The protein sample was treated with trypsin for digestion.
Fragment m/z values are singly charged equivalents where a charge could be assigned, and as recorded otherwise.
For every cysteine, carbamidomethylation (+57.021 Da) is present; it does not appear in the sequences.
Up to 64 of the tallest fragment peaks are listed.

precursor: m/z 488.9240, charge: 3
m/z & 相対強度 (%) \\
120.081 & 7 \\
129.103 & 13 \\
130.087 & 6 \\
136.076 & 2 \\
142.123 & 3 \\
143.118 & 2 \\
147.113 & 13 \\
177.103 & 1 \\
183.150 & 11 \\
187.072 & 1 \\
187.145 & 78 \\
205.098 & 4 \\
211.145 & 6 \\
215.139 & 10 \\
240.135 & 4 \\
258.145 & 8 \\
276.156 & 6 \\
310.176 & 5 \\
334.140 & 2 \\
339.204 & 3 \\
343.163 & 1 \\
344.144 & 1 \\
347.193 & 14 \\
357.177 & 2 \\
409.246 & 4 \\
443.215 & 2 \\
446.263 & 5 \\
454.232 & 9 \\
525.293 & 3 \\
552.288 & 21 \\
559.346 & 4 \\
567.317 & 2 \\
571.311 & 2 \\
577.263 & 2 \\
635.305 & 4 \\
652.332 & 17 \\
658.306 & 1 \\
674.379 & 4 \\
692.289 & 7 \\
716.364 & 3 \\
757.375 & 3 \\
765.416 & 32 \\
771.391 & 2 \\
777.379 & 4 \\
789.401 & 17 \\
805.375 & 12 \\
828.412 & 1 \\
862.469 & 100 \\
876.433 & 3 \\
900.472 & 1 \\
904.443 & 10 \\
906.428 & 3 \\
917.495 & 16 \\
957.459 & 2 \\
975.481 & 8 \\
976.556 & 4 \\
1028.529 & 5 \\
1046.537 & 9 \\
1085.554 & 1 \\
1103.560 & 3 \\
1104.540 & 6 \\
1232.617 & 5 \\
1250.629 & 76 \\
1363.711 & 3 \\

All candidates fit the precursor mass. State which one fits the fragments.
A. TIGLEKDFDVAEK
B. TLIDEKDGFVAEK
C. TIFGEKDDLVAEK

Candidate C: TIFGEKDDLVAEK.

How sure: very high, 99%
Fragment ions: 147.113 [y1+], 276.156 [y2+], 347.193 [y3+], 446.263 [y4+], 559.346 [y5+], 674.379 [y6+], 789.401 [y7+], 917.495 [y8+], 1046.537 [y9+], 1103.560 [y10+], 552.288 [y10++], 1250.629 [y11+], 1363.711 [y12+], 215.139 [b2+], 906.428 [b8+], 129.103 [y1-H2O+], 130.087 [y1-NH3+], 258.145 [y2-H2O+], 771.391 [y7-H2O+], 900.472 [y8-NH3+], 1028.529 [y9-H2O+], 1085.554 [y10-H2O+], 1232.617 [y11-H2O+], 187.145 [a2+], 177.103 [internal FG-CO], 187.072 [internal GE], 205.098 [internal FG], 334.140 [internal FGE], 344.144 [internal DDL], 443.215 [internal DDLV], 120.081 [immonium F]